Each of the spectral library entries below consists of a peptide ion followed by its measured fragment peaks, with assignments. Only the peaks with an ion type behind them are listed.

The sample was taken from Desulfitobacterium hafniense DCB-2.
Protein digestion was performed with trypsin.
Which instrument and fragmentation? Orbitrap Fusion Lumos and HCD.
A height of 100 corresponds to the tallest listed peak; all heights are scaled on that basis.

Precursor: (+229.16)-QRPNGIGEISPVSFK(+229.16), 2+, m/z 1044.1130
230.172 100 intact tag
284.164 6 internal-SPV
330.237 10 a1+
358.232 17 b1+
376.280 53 y1+
497.310 15 b2-NH3+
514.336 16 b2+
523.351 25 y2+
541.307 10 b8++
610.383 48 y3+
641.365 9 b10++
708.404 11 b4-NH3+
725.431 11 b4+
806.506 39 y5+
878.515 15 b6-NH3+
893.536 22 y6+
1006.624 17 y7+
1035.109 9 precursor-H2O++
1035.602 39 precursor-NH3++
1053.611 20 a8+
1064.580 34 b8-NH3+
1081.605 37 b8+
1177.665 13 b9-NH3+
1192.689 16 y9+
1253.725 20 a10+
1264.696 12 b10-NH3+
1281.724 14 b10+
1449.851 19 a12+
1477.850 8 b12+
Assignment confidence: secure

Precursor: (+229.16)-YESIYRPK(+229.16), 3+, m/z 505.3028
112.088 6 Imm-R-NH3
136.077 50 Imm-Y
230.173 71 intact tag
237.171 9 y2++
306.709 4 y3-NH3++
365.243 9 a1+
376.280 33 y1+
393.238 16 b1+
473.335 100 y2+
494.287 6 a2+
496.815 15 y6++
521.291 11 b6++
522.283 28 b2+
561.336 8 y7++
581.321 9 a3+
591.305 9 b3-H2O+
609.316 57 b3+
612.411 15 y3-NH3+
694.405 14 a4+
704.391 7 b4-H2O+
722.401 30 b4+
775.476 12 y4-NH3+
792.503 3 y4+
885.467 7 b5+
992.622 3 y6+
1024.542 3 b6-NH3+
1121.665 4 y7+
Assignment confidence: secure

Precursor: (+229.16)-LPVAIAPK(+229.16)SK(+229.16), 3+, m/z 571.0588
230.172 100 intact tag
268.168 22 internal-PVA
315.262 35 a1+
343.258 48 b1+
376.279 26 y1+
381.253 6 internal-PVAI
452.290 4 internal-PVAIA
459.317 29 y4++
463.312 7 y2+
494.836 11 y5++
539.380 6 b3+
551.378 6 y6++
586.897 13 y7++
610.418 17 b4+
684.959 36 y9++
685.460 47 y9++ isotope
723.502 8 b5+
794.540 6 b6+
917.626 30 y4+
988.663 19 y5+
1101.748 5 y6+
1172.786 6 y7+
Assignment confidence: secure